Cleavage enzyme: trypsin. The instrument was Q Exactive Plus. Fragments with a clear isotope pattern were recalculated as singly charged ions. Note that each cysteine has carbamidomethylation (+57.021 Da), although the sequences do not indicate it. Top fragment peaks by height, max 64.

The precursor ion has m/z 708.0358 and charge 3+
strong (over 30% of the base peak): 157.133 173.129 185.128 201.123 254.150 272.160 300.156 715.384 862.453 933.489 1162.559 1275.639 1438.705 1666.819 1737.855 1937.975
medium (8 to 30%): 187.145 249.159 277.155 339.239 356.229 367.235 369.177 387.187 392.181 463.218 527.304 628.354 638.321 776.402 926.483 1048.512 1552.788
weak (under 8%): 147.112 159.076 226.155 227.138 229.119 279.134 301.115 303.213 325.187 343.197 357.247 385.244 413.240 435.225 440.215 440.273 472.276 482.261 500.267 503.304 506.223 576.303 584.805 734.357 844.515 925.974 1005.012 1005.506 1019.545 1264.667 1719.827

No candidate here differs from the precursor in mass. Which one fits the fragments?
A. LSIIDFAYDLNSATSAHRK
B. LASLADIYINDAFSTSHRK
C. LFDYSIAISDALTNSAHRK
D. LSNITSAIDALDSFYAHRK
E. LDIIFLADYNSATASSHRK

Option B: LASLADIYINDAFSTSHRK. Matching the b and y ions to the spectrum gives 5 for A, 22 for B, 4 for C, 5 for D and 7 for E.

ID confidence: 0.99
Annotated peaks:
147.11 → y1
303.21 → y2
440.27 → y3
527.30 → y4
628.35 → y5
715.38 → y6
862.45 → y7
933.49 → y8
1048.51 → y9
1162.56 → y10
1275.64 → y11
638.32 → y11++
1438.71 → y12
776.40 → y13++
1666.82 → y14
1737.86 → y15
925.97 → y16++
1937.98 → y17
1005.01 → y18++
185.13 → b2
272.16 → b3
385.24 → b4
254.15 → b3-H2O
367.24 → b4-H2O
157.13 → a2
357.25 → a4
159.08 → int AS
173.13 → int SL-CO
201.12 → int SL
229.12 → int DI
249.16 → int IY-CO
277.16 → int IY
300.16 → int LAD
301.12 → int NDA
343.20 → int ASLA
387.19 → int SLAD
392.18 → int DIY
413.24 → int LADI
463.22 → int ADIY
506.22 → int YIND
926.48 → y16++ 13C
1005.51 → y18++ 13C